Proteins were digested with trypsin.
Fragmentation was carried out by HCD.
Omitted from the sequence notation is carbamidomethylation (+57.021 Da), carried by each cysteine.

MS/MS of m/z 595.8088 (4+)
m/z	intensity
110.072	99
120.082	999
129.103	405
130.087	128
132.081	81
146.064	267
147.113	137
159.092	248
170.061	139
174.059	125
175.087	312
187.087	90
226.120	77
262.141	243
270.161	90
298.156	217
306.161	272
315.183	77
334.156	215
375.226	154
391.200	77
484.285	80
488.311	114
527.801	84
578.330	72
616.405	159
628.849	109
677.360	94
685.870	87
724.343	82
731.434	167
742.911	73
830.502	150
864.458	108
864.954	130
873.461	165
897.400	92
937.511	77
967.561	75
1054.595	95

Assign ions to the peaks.
147.113 y1, 262.141 y2, 375.226 y3, 488.311 y4, 616.405 y5, 731.434 y6, 830.502 y7, 967.561 y8, 484.285 y8²⁺, 1054.595 y9, 527.801 y9²⁺, 578.330 y10²⁺, 628.849 y11²⁺, 685.870 y12²⁺, 873.461 y15²⁺, 937.511 y16²⁺, 174.059 b1, 897.400 b6, 129.103 y1-H2O, 130.087 y1-NH3, 677.360 y12-NH3²⁺, 864.458 y15-H2O²⁺, 864.954 y15-NH3²⁺, 146.064 a1, 306.161 FW-CO internal, 315.183 WK internal, 334.156 FW internal, 391.200 KFD internal, 110.072 immonium H, 120.082 immonium F, 159.092 immonium W

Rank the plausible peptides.
[Acetyl]-MFWKFDLNTTSHVDKLLDK
Chance of being right: 0.99